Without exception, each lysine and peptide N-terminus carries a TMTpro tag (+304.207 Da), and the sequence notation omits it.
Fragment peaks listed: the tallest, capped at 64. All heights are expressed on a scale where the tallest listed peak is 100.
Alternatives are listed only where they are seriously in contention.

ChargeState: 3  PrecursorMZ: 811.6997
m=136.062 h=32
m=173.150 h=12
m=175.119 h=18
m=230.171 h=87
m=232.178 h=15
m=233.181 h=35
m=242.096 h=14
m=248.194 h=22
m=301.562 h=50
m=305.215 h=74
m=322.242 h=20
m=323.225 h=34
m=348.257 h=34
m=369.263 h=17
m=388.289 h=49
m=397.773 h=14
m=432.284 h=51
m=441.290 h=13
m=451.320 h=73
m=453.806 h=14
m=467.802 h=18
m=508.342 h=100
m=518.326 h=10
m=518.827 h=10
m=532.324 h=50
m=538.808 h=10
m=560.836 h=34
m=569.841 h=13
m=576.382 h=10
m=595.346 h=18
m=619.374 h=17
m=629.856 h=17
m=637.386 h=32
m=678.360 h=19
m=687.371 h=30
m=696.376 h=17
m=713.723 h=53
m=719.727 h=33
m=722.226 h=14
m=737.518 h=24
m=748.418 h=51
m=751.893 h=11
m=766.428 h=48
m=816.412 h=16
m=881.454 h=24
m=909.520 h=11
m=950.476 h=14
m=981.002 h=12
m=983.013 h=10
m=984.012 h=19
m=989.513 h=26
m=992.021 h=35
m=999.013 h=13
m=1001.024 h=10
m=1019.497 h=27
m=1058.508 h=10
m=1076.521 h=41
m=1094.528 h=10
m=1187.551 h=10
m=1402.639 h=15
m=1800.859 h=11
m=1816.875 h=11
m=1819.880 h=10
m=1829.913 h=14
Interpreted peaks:
451.320  y_1 +K
508.342  y_2 +G
637.386  y_3 +E
766.428  y_4 +E
881.454  y_5 +D
737.518  b_1 +K
369.263  b_1++
397.773  b_2++ +G
619.374  y_3-H2O
748.418  y_4-H2O
950.476  y_6-H3PO4
432.284  b_3-H3PO4++
467.802  b_4-H3PO4++
532.324  b_5-H3PO4++
560.836  b_6-H3PO4++
305.215  whole tag
Potential peptides:
* KGS[+79.9663]AEGS[+79.9663]S[+79.9663]DEEGK, probable, 95%
Mods: phosphorylation on S3, phosphorylation on S7 and phosphorylation on S8; Formula: C73[13C]21H159N18[15N]6O43P3; Mass error: +1.7 ppm; Bond coverage: 7 of 12; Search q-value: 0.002; From protein: Hepatoma-derived growth factor (Hdgf, P51859); Position in protein: 126-138; Species: Mus musculus; Observed mass: 2432.077 Da; Order not shown by the fragments: S3-S8

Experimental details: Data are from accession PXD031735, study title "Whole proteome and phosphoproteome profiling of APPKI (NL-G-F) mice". Organism: Mus musculus. The sample: material: brain. Protease for the digest: trypsin. Acquisition details: instrument Q Exactive HF, fragmentation HCD.